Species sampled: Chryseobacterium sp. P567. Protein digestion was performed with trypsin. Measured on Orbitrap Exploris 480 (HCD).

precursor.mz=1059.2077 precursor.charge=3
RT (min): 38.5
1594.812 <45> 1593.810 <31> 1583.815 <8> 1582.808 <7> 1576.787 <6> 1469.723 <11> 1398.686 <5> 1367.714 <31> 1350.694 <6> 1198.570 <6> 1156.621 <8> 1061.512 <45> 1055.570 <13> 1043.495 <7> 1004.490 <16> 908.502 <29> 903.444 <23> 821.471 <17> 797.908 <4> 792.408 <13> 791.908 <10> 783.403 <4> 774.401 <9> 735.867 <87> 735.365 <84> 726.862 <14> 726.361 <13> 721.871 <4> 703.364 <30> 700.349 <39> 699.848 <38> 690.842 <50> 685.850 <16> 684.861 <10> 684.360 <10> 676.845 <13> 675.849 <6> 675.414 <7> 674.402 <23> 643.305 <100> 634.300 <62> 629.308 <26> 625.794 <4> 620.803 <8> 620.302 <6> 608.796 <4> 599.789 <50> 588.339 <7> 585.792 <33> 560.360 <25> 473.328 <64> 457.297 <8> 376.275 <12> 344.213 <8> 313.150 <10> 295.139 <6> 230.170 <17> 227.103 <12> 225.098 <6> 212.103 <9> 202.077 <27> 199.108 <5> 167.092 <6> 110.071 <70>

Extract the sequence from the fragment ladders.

The precursor at m/z 1059.2077 with charge 3+ has a neutral mass of 3174.601 Da.

Beginning at water plus a proton (19.018), read the y ions from the C-terminus:
y1 376.275: +357.257 = K(+229.16)
y2 473.328: +97.053 = P
y3 560.360: +87.032 = S
y4 674.402: +114.042 = N
y5 821.471: +147.069 = F
y6 908.502: +87.031 = S
y7 1055.570: +147.068 = F
y8 1156.621: +101.051 = T
y10 1367.714: +211.093 = a gap that fits N + P (order open)
y12 1593.810: +226.096 = a gap that fits E + P (order open)
Beyond the last y ion, up to the whole peptide (MH+): 1581.80 = a gap, not read here

b series from the N-terminal end, starting value H+ (1.007):
b1 344.213: +343.206 = N with the terminal +229.16
b2 457.297: +113.084 = L/I
b3 588.339: +131.042 = M
b4 703.364: +115.025 = D
b5 774.401: +71.037 = A
b6 903.444: +129.043 = E
b7 1004.490: +101.046 = T
b8 1061.512: +57.022 = G
b9 1198.570: +137.058 = H
b11 1398.686: +200.116 = a gap that fits L/I + S, or T + V (order open)
b12 1469.723: +71.037 = A
b13 1582.808: +113.085 = L/I

These steps get as far as [TMT6plex]-NLMDAETGH[gap 200.116]AL[gap 226.096][gap 211.093]TFSFNSPK[TMT6plex], leaving the gaps open. Each L may be isoleucine.

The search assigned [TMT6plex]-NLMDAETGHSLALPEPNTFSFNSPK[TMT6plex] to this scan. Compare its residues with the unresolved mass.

SL weighs 200.116, for the gap of 200.116.
PE weighs 226.095, for the gap of 226.096.
PN weighs 211.096, for the gap of 211.093.
Whole peptide: calculated 3174.606 Da, measured 3174.601.

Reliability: 99%
Marked peaks:
| m/z | ion |
|---|---|
| 110.071 | Imm-H |
| 199.108 | int. PE-CO |
| 212.103 | int. PN |
| 225.098 | int. HS |
| 227.103 | int. PE |
| 230.170 | whole tag |
| 295.139 | int. PNT-H2O |
| 313.150 | int. PNT |
| 344.213 | b1 |
| 376.275 | y1 |
| 457.297 | b2 |
| 473.328 | y2 |
| 560.360 | y3 |
| 588.339 | b3 |
| 599.789 | b9^2+ |
| 634.300 | b10-H2O^2+ |
| 643.305 | b10^2+ |
| 674.402 | y4 |
| 675.849 | y10-NH3^2+ |
| 684.360 | y10^2+ |
| 684.861 | y10^2+ isotope |
| 690.842 | b11-H2O^2+ |
| 699.848 | b11^2+ |
| 700.349 | b11^2+ isotope |
| 703.364 | b4 |
| 726.361 | b12-H2O^2+ |
| 726.862 | b12-H2O^2+ isotope |
| 735.365 | b12^2+ |
| 735.867 | b12^2+ isotope |
| 774.401 | b5 |
| 791.908 | b13^2+ |
| 792.408 | b13^2+ isotope |
| 821.471 | y5 |
| 903.444 | b6 |
| 908.502 | y6 |
| 1004.490 | b7 |
| 1043.495 | b8-H2O |
| 1055.570 | y7 |
| 1061.512 | b8 |
| 1156.621 | y8 |
| 1198.570 | b9 |
| 1350.694 | y10-NH3 |
| 1367.714 | y10 |
| 1398.686 | b11 |
| 1469.723 | b12 |
| 1576.787 | y12-NH3 |
| 1582.808 | b13 |
| 1583.815 | b13 isotope |
| 1593.810 | y12 |
| 1594.812 | y12 isotope |